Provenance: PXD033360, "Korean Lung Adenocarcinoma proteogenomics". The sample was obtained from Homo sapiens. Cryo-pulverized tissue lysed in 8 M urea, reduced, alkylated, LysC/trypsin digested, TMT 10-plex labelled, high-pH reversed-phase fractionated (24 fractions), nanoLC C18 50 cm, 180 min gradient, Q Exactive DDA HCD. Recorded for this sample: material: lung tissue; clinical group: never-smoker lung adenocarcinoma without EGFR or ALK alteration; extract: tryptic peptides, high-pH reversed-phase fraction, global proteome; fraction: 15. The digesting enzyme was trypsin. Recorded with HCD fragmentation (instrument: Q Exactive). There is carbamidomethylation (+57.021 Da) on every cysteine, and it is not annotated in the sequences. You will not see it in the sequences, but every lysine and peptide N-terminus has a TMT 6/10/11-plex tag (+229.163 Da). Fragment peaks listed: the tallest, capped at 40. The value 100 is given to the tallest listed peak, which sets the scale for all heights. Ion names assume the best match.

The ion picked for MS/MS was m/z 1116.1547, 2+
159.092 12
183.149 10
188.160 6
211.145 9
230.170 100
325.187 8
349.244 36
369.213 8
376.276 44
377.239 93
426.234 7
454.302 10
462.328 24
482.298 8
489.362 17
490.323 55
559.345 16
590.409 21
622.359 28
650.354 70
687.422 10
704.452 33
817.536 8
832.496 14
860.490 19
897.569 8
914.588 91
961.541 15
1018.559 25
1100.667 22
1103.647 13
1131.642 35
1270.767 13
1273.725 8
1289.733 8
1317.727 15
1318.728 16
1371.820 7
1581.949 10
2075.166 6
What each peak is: immonium W (159.092), int. PL-CO (183.149), int. PL (211.145), tag ion (230.170), int. PIN (325.187), a1 (349.244), int. PLTG (369.213), y1 (376.276), b1 (377.239), int. PINT (426.234), a2 (462.328), int. PLTGL (482.298), y2 (489.362), b2 (490.323), y3 (590.409), a3 (622.359), b3 (650.354), y4-NH3 (687.422), y4 (704.452), y5 (817.536), a5 (832.496), b5 (860.490), y6-NH3 (897.569), y6 (914.588), b6 (961.541), b7 (1018.559), y7 (1100.667), a8 (1103.647), b8 (1131.642), y9 (1270.767), a9 (1289.733), b9 (1317.727), b9 isotope (1318.728), y10 (1371.820), y12 (1581.949)
Top hit: FICPLTGLWPINTLK (0.99)
Modifications: only the fixed ones; Error: -0.2 ppm; Share of listed intensity explained: 95%; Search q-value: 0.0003; From protein: Beta-2-glycoprotein 1 (APOH, P02749); Protein positions: 64-78; Taxon: Homo sapiens; Residues the ladder does not order: P4-L5